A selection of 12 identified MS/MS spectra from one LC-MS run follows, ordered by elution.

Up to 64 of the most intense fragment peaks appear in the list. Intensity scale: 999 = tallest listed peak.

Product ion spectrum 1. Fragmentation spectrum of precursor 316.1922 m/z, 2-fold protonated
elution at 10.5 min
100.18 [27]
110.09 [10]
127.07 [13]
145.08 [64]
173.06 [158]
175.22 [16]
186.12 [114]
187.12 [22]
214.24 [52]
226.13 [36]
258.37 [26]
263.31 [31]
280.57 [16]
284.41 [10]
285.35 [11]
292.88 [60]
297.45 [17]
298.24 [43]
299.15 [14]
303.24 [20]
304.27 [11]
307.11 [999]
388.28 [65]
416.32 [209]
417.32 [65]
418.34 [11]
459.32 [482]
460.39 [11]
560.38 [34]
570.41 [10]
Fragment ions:
mz,ion
388.28,y4
459.32,y5 +A
560.38,y6 +T
173.06,b2 +AT
226.13,b3-H2O
145.08,a2
307.11,p-H2O++
460.39,y5 M+1
Proposed sequence: ATAGALK [very likely]

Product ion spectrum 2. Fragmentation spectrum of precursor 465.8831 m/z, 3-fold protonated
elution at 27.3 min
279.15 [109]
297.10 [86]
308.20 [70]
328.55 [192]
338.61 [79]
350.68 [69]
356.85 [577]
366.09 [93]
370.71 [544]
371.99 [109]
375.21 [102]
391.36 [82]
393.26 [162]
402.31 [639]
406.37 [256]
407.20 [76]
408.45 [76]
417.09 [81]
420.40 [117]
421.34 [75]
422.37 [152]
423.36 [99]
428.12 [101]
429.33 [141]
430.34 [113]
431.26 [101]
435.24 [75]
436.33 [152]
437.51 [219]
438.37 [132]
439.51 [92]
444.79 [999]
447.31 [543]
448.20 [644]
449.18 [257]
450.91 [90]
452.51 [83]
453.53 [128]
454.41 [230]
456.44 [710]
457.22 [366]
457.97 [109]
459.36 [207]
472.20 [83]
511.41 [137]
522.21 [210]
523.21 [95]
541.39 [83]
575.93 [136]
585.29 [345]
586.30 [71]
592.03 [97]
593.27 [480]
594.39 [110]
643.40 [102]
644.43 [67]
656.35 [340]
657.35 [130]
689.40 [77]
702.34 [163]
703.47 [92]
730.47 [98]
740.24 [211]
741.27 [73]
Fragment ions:
mz,ion
375.21,y3 +EAR
522.21,y4 +M[Oxidation]
593.27,y5 +A
740.24,y6 +M[Oxidation]
370.71,y6++
406.37,y7++ +A
472.20,b4
585.29,b5 +L
656.35,b6 +A
402.31,b7++ +M[Oxidation]
511.41,b9++ +AM[Oxidation]
575.93,b10++ or y10-H2O++
523.21,y4 M+1
586.30,b5 M+1
594.39,y5 M+1
657.35,b6 M+1
741.27,y6 M+1
Proposed sequence: RADELAM[Oxidation]AM[Oxidation]EAR [near certain]

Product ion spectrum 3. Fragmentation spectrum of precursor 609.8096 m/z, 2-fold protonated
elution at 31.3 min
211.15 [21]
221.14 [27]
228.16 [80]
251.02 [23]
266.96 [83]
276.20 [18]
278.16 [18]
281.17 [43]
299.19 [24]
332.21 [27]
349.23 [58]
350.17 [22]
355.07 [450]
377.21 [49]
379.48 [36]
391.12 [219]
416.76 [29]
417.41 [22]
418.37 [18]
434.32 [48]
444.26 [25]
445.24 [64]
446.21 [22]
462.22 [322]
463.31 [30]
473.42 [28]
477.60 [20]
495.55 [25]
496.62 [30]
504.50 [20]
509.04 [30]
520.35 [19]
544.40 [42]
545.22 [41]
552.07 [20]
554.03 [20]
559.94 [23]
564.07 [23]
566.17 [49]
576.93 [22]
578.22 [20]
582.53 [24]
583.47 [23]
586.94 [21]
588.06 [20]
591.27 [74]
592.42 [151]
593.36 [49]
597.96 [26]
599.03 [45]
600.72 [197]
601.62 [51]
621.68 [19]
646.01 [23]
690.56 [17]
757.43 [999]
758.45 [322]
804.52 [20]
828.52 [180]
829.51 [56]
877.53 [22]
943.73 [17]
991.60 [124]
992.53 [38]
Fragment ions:
mz,ion
276.20,y2 +TR
757.43,y7
828.52,y8 +A
991.60,y9 +Y
228.16,b2 +IN
391.12,b3 +Y
462.22,b4 +A
211.15,b2-NH3
444.26,b4-H2O
445.24,b4-NH3
434.32,a4
600.72,p-H2O++
446.21,b4-NH3 M+1
463.31,b4 M+1
758.45,y7 M+1
829.51,y8 M+1
992.53,y9 M+1
Proposed sequence: INYAPGPTETR [very likely]

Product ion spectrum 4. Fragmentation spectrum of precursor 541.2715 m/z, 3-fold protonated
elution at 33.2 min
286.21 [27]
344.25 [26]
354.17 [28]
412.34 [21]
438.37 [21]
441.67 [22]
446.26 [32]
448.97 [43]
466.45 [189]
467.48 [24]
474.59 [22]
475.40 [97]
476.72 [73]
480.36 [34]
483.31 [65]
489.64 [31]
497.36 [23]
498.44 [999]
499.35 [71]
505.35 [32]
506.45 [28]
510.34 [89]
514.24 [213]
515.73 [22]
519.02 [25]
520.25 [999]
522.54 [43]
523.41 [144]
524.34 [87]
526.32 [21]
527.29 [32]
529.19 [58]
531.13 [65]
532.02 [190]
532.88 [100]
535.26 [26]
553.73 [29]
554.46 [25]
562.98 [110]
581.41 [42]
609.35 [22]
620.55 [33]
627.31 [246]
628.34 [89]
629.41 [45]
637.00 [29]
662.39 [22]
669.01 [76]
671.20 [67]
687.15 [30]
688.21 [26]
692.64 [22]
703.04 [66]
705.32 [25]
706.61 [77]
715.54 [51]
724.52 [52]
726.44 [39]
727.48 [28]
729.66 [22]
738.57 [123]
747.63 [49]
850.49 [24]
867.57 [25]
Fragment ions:
mz,ion
466.45,y4
726.44,y6 +PY
562.98,y9++ +EIR
286.21,b2 +ER
627.31,b5 +PDE
498.44,b4 or y8++
467.48,y4 M+1
628.34,b5 M+1
Proposed sequence: ERPDEIRPYTM[Oxidation]AK [near certain]

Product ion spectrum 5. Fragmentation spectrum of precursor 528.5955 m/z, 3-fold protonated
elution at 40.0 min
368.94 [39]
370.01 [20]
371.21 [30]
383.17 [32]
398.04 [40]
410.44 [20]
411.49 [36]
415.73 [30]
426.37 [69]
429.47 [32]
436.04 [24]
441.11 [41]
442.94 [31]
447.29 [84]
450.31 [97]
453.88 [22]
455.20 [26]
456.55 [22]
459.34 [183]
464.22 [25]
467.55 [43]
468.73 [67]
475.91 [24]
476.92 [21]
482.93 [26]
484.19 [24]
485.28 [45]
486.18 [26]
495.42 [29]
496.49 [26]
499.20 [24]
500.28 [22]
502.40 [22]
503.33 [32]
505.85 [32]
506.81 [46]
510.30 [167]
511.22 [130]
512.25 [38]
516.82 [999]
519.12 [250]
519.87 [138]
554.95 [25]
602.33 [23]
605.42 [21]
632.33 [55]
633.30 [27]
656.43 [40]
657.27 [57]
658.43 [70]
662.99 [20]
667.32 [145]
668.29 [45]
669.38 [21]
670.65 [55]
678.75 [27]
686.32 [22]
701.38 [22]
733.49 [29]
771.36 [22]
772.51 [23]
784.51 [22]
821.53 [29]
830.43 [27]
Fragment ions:
mz,ion
503.33,y4
632.33,y5 +E
459.34,y8++ +PST
667.32,b6
450.31,y8-H2O++
633.30,y5 M+1
668.29,b6 M+1
Proposed sequence: LLHDGMPSTEENLK [near certain]

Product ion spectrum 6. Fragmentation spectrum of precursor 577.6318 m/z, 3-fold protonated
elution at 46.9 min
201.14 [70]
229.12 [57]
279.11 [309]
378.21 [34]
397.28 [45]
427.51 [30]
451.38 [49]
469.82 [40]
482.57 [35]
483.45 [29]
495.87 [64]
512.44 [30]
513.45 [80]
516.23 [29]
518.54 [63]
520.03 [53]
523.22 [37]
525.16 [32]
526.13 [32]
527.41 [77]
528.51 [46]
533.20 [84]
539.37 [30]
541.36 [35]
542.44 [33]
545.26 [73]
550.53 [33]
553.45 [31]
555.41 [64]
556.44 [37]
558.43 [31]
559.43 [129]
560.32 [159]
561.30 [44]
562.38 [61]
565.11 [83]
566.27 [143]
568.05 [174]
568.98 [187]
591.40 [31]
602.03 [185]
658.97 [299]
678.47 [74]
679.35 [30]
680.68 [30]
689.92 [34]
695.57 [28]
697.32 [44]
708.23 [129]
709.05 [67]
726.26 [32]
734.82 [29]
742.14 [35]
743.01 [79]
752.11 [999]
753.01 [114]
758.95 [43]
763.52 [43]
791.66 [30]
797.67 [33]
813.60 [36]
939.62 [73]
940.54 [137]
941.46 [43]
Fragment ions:
mz,ion
591.40,y5
678.47,y6 +S
553.45,y10++
602.03,y11++ +P
658.97,y12++ +N
708.23,y13++ +V
752.11,y14++ +S
940.54,b9
201.14,a2
679.35,y6 M+1
941.46,b9 M+1
Proposed sequence: DLSVNPEKGLSESEVK [near certain]

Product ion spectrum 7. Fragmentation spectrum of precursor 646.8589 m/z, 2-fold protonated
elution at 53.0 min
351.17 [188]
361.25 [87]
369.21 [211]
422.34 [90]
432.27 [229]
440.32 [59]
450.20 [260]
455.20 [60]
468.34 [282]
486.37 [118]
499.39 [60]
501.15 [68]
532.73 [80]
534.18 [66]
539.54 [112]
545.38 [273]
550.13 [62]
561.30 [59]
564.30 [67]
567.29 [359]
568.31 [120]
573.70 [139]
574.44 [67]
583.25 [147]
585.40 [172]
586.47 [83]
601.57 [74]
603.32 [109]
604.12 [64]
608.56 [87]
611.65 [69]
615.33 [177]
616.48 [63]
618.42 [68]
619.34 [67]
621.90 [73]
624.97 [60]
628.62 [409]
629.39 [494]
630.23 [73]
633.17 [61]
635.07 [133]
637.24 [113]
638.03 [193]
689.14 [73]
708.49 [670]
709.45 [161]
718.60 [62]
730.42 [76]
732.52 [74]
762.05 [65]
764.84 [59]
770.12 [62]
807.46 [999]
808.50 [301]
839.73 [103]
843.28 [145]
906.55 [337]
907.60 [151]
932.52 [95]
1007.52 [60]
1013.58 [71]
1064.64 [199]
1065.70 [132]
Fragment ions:
mz,ion
361.25,y3 +VDK
432.27,y4 +A
545.38,y5 +I
708.49,y6 +Y
807.46,y7 +V
906.55,y8 +V
1007.52,y9 +T
1064.64,y10 +G
486.37,b5
585.40,b6 +V
932.52,b9 +YIA
369.21,b4-H2O
468.34,b5-H2O
567.29,b6-H2O
730.42,b7-H2O
1013.58,b10-H2O
638.03,p-H2O++
568.31,b6-H2O M+1
586.47,b6 M+1
709.45,y6 M+1
808.50,y7 M+1
907.60,y8 M+1
1065.70,y10 M+1
Proposed sequence: EVGTVVYIAVDK [near certain]

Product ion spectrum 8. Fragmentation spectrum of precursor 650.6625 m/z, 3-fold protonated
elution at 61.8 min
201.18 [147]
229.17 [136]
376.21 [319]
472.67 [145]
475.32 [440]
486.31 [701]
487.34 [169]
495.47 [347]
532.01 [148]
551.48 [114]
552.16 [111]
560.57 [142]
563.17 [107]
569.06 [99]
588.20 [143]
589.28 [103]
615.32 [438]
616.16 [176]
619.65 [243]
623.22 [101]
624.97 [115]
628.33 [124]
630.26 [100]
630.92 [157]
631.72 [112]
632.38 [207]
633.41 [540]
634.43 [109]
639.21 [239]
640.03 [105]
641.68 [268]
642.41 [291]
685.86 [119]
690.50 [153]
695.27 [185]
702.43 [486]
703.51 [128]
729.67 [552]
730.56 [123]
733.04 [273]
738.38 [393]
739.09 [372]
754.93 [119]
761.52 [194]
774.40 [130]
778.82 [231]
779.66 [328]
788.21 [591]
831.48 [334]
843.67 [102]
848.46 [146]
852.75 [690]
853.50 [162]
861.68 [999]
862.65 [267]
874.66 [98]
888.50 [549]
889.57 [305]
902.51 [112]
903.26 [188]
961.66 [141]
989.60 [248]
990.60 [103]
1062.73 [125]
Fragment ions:
mz,ion
486.31,y4
615.32,y5 +E
702.43,y6 +S
831.48,y7 +E
888.50,y8 +G
989.60,y9 +T
495.47,y9++
630.92,y12++ +ASL
738.38,y14++ +SQ
788.21,y15++ +V
861.68,y16++ +F
229.17,b2 +DL
376.21,b3 +F
475.32,b4 +V
690.50,b6 +SQ
761.52,b7 +A
848.46,b8 +S
961.66,b9 +L
1062.73,b10 +T
532.01,b10++
560.57,b11++ +G
624.97,b12++ +E
733.04,b14++ +SE
902.51,b17++ +PIE
201.18,a2
487.34,y4 M+1
616.16,y5 M+1
703.51,y6 M+1
889.57,y8 M+1
990.60,y9 M+1
Proposed sequence: DLFVSQASLTGESEPIEK [near certain]

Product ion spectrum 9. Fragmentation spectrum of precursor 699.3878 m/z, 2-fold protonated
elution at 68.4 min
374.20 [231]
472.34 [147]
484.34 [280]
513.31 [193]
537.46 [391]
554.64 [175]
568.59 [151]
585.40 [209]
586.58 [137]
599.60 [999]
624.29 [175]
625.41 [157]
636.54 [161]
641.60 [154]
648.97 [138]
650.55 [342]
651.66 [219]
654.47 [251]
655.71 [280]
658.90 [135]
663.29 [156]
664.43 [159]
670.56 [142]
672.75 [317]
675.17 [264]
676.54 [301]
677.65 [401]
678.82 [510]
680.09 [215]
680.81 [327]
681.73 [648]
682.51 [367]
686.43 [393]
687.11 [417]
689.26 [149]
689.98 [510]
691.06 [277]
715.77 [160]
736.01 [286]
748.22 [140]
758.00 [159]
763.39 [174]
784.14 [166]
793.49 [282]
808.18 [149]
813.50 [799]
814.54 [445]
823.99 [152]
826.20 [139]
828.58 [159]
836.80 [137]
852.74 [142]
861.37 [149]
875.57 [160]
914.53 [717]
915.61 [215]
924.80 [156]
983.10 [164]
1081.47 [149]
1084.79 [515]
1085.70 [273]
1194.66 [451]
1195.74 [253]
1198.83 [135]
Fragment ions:
mz,ion
374.20,y4
537.46,y5 +Y
650.55,y6 +I
813.50,y7 +Y
914.53,y8 +T
1084.79,y10 +GL
599.60,y11++ +I
484.34,b5
585.40,b6 +T
1081.47,b10
1194.66,b11 +I
689.98,p-H2O++
814.54,y7 M+1
915.61,y8 M+1
1085.70,y10 M+1
1195.74,b11 M+1
Proposed sequence: AEIGLTYIYGIGK [near certain]

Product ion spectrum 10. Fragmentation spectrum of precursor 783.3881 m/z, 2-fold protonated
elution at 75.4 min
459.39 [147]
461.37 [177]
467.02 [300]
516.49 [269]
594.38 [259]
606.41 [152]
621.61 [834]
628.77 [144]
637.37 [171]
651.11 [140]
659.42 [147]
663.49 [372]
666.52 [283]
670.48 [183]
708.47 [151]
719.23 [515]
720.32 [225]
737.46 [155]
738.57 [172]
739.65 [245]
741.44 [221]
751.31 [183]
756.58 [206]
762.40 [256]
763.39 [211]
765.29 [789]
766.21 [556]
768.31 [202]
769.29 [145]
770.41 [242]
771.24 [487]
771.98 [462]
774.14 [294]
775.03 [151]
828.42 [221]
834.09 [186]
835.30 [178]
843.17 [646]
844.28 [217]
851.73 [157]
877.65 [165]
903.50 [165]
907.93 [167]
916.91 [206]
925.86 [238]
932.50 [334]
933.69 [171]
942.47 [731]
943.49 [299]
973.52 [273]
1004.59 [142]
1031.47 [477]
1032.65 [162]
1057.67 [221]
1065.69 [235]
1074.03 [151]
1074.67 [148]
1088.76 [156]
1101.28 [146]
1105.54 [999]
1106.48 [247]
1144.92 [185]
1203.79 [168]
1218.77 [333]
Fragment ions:
mz,ion
594.38,y5
741.44,y6 +F
828.42,y7 +S
942.47,y8 +N
1105.54,y9 +Y
1218.77,y10 +L
666.52,y11++ +I
461.37,b4
738.57,b6 +YN
606.41,b5-H2O
943.49,y8 M+1
1106.48,y9 M+1
Proposed sequence: FSILYNSFGFENK [near certain]

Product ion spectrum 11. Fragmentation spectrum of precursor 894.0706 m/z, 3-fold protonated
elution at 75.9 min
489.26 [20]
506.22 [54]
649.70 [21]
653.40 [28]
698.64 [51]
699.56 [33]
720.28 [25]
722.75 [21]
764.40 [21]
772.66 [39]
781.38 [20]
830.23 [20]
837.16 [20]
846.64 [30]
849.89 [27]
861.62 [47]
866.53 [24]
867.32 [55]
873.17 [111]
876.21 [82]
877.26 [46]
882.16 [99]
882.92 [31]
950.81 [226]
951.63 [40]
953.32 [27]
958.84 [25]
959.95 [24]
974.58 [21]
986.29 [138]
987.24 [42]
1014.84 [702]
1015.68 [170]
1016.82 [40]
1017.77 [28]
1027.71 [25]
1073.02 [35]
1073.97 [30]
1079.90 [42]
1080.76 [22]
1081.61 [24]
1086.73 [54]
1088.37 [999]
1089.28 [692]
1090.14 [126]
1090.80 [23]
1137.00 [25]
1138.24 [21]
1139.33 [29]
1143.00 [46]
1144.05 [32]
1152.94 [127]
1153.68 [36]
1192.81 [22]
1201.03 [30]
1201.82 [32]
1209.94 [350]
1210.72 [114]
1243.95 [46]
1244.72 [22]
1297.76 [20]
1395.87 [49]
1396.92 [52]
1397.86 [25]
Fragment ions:
mz,ion
1081.61,y9
950.81,y16++
986.29,y17++ +A
1014.84,y18++ +G
1088.37,y19++ +F
1152.94,y20++ +E
1209.94,y21++ +N
506.22,b4
653.40,b5 +F
781.38,b7 +GA
882.16,b15++
876.21,b8-H2O
873.17,b15-H2O++
Proposed sequence: DM[Oxidation]NEFGAINEVYAEYFGENKPAR [near certain]

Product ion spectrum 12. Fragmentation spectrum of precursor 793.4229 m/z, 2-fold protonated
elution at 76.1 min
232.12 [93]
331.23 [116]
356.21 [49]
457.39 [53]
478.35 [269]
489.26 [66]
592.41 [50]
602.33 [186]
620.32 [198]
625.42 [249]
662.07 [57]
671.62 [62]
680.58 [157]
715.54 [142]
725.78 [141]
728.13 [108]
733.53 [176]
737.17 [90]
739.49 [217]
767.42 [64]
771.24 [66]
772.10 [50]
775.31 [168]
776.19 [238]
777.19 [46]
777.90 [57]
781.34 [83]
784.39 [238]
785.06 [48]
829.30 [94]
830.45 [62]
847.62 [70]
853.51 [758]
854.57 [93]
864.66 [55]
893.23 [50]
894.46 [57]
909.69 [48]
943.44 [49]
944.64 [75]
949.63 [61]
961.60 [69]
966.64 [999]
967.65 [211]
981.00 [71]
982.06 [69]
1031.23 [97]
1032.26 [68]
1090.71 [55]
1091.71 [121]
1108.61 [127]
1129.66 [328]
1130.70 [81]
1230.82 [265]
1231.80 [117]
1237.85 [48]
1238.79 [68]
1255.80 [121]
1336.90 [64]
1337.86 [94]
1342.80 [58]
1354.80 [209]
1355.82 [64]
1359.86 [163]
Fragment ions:
mz,ion
232.12,y2 +GR
331.23,y3 +V
478.35,y4 +F
625.42,y5 +F
739.49,y6 +N
853.51,y7 +N
966.64,y8 +L
1129.66,y9 +Y
1230.82,y10 +T
1359.86,y11 +E
680.58,y11++
737.17,y12++ +L
356.21,b3 +ILE
457.39,b4 +T
620.32,b5 +Y
733.53,b6 +L
847.62,b7 +N
961.60,b8 +N
1108.61,b9 +F
1255.80,b10 +F
1354.80,b11 +V
949.63,y8-NH3
1342.80,y11-NH3
728.13,y12-H2O++
602.33,b5-H2O
715.54,b6-H2O
944.64,b8-NH3
1090.71,b9-H2O
1091.71,b9-NH3
1237.85,b10-H2O
1238.79,b10-NH3
1336.90,b11-H2O
1337.86,b11-NH3
592.41,a5
784.39,p-H2O++
854.57,y7 M+1
967.65,y8 M+1
1130.70,y9 M+1
1231.80,y10 M+1
1355.82,b11 M+1
Proposed sequence: ILETYLNNFFVGR [near certain]

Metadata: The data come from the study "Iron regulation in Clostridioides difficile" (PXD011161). The analysed material came from Clostridioides difficile 050-P50-2011. Sample details: material: cells (cytoplasmic proteome); genotype: wild type; treatment: low iron; dose: 0.2 µM iron; time: exponential growth phase; medium: Clostridium difficile minimal medium (CDMM). Digestion was done with trypsin. The instrument was LTQ Orbitrap Elite, and the fragmentation method was CID. Fragment masses are of low resolution, good to about 0.5 m/z.